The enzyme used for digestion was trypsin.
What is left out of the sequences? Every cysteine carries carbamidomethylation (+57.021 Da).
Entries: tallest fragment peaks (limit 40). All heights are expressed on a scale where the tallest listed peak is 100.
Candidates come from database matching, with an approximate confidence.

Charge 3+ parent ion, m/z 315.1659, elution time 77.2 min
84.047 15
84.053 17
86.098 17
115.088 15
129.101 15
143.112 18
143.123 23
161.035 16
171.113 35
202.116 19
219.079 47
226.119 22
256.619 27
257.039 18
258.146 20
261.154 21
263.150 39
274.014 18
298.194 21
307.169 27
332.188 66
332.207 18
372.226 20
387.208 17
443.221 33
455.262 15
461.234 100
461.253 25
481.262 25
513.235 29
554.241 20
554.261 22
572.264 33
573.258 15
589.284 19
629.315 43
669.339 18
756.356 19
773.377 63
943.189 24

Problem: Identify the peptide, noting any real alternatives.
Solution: GLSPQEANK
Reliability: 0.99

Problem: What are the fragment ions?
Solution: 261.154 y2; 332.188 y3; 461.234 y4; 589.284 y5; 773.377 y7; 171.113 b2; 258.146 b3; 129.101 y1-H2O; 443.221 y4-H2O; 572.264 y5-NH3; 756.356 y7-NH3; 86.098 imm L/I

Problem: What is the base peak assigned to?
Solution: m/z 461.234 is labelled y4, which refers to the last 4 residues (EANK), charge 1+.

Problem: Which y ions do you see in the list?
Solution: y2, y3, y4, y5 and y7.

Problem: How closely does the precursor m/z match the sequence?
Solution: Error in ppm: -1.3 (calculated m/z 315.1663).

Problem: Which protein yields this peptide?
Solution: Cytotoxicity-associated immunodominant antigen (cagA, P80200, Helicobacter pylori), residues 564 to 572 (other genes whose proteins hold it: 3).